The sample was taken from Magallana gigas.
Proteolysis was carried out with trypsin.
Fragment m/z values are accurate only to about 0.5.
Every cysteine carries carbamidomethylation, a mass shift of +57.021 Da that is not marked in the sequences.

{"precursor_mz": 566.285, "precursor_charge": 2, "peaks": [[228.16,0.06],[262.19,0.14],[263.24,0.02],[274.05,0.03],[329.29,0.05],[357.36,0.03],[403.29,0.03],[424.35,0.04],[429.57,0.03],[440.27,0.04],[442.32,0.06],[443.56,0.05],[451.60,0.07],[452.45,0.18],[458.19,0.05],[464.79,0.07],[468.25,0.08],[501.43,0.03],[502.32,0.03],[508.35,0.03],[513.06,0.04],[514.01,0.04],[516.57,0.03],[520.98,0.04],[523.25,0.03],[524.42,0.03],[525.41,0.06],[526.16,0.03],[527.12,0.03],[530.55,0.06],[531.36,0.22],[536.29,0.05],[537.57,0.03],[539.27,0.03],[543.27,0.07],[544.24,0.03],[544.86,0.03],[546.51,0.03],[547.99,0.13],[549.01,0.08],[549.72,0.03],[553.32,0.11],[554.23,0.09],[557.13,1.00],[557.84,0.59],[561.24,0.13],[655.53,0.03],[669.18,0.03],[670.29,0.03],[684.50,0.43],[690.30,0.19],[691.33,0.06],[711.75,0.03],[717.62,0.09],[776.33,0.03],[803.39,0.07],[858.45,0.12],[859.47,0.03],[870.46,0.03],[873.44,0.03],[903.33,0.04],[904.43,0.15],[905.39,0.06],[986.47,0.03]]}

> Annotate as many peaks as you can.
262.19 [y2], 561.24 [y5], 690.30 [y6], 803.39 [y7], 904.43 [y8], 228.16 [b2], 329.29 [b3], 442.32 [b4], 870.46 [b8], 424.35 [b4-H2O], 553.32 [b5-H2O], 557.13 [p-H2O^2+], 691.33 [y6 isotope], 905.39 [y8 isotope]

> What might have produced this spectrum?
- INTLEPSDSR [0.99]

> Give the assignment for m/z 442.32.
m/z 442.32 is assigned as b4, that is, the first 4 residues (INTL), charge 1+.